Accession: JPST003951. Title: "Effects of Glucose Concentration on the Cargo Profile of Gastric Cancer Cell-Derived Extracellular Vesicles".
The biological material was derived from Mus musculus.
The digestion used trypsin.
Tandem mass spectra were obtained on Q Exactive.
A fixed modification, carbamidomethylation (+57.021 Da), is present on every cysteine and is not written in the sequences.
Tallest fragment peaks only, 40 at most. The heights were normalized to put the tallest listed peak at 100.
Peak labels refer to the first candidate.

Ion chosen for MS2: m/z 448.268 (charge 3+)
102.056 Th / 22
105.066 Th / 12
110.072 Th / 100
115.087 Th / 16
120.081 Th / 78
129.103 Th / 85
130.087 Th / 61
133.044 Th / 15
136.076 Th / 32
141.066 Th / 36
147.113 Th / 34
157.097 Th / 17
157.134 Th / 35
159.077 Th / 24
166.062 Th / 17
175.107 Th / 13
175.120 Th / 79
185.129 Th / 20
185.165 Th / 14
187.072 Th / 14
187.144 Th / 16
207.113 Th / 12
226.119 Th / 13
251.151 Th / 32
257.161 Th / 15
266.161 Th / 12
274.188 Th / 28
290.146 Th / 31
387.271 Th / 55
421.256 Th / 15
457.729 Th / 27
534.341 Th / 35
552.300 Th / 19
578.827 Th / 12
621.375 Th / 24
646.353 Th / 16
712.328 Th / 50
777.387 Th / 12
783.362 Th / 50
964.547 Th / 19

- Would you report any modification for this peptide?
  The answer is no.

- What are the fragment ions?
  Imm-E = 102.056, Imm-H = 110.072, Imm-F = 120.081, y1 = 175.120, b2 = 251.151, y2-NH3 = 257.161, y2 = 274.188, y3 = 387.271, y4 = 534.341, b5 = 621.375, y8 = 964.547

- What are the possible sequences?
  LHKLETSFLVR
Est. probability: 99%
Close rivals: none close

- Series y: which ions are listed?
  y1, y2, y3, y4 and y8.

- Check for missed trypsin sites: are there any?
  1 (after K3).